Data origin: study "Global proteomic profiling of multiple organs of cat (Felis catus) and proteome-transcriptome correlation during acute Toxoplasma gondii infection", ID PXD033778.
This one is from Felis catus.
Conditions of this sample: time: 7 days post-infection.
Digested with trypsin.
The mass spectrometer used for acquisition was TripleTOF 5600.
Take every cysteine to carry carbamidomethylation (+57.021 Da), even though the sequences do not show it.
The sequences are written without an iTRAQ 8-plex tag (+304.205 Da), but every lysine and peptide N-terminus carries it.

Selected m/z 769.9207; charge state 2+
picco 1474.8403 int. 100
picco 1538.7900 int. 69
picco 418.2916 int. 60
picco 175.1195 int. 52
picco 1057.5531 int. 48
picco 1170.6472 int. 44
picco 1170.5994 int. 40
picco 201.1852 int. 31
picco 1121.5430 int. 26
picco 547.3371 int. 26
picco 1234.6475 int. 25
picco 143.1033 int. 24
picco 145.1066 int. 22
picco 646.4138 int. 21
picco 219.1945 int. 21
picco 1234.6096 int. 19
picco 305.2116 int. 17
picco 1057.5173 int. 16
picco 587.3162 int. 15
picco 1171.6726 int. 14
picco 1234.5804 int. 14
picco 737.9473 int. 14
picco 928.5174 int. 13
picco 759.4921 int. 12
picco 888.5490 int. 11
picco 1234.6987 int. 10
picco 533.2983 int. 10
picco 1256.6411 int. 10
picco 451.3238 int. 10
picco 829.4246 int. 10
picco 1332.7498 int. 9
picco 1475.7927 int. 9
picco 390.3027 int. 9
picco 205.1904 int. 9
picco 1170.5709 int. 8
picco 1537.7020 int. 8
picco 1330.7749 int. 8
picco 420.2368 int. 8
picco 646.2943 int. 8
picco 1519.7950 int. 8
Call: IEVIEIM[Oxidation]TDR (confidence 0.99)
Precursor mass error: -3.9 ppm | Explained intensity: 34%
Annotated peaks: y1 at 175.1195 | intact tag at 305.2116 | a1 at 390.3027 | b1 at 418.2916 | b2 at 547.3371 | y5-CH4SO at 587.3162 | b3 at 646.4138 | b4 at 759.4921 | b5 at 888.5490 | y9-CH4SO at 1057.5531 | y9 at 1121.5430